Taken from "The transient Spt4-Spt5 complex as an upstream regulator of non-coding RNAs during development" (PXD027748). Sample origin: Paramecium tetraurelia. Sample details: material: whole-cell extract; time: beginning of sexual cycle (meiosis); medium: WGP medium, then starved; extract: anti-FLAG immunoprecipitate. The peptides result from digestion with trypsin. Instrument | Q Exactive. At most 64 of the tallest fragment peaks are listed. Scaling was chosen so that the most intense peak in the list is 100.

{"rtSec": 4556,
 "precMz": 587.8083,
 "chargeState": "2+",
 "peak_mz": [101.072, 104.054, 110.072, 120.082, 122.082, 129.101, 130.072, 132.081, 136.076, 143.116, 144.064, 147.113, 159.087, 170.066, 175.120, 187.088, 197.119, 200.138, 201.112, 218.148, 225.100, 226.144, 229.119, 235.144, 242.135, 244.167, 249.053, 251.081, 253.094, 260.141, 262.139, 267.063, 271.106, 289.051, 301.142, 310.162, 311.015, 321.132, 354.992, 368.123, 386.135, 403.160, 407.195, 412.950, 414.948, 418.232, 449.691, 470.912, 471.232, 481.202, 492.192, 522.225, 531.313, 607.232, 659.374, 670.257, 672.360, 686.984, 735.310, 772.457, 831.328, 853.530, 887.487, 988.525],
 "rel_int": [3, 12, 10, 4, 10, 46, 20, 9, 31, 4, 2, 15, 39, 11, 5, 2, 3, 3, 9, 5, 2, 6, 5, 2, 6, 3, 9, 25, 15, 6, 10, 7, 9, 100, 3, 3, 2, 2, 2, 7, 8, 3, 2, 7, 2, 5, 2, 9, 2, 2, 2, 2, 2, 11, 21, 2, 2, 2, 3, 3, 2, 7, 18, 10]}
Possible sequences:
1. WTDIAGLEAAK (90%)
PTMs: none
Calculated monoisotopic mass: 1173.6030 Da
Error: -0.8 ppm
Matched intensity: 15%
Neutral mass: 1173.602 Da
Interpreted peaks: 659.37 -> y(7)+ | 887.49 -> y(9)+ | 147.11 -> y(1)+ | 988.53 -> y(10)+ | 260.14 -> a(2)+ | 218.15 -> y(2)+ | 418.23 -> y(4)+ | 403.16 -> b(3)+ | 772.46 -> y(8)+ | 200.14 -> y(2)-H2O+ | 531.31 -> y(5)+